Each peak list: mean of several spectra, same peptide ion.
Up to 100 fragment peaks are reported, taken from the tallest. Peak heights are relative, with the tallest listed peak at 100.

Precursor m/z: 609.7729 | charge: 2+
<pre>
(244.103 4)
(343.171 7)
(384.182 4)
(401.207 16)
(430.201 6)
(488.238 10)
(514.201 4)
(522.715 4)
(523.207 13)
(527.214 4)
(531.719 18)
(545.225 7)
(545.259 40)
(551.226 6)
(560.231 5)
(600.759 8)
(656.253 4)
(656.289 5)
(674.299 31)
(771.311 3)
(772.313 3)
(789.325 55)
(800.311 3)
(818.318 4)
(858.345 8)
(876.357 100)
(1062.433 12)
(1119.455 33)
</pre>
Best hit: VGWSDEGSPER - confident, 99%
Explained intensity: 98%
Assigned peaks:
internal GW 244.103
b3 343.171
y3-NH3 384.182
y3 401.207
b4 430.201
y4 488.238
y9-H2O²⁺ 522.715
y9-NH3²⁺ 523.207
b5-H2O 527.214
y9²⁺ 531.719
b5 545.225
y5 545.259
y10-H2O²⁺ 551.226
y10²⁺ 560.231
precursor-H2O²⁺ 600.759
b6-H2O 656.253
y6-H2O 656.289
y6 674.299
y7-H2O 771.311
y7 789.325
b8-H2O 800.311
b8 818.318
y8-H2O 858.345
y8 876.357
y9 1062.433
y10 1119.455

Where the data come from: Taxon: Zea mays. MS/MS fragmentation: CID.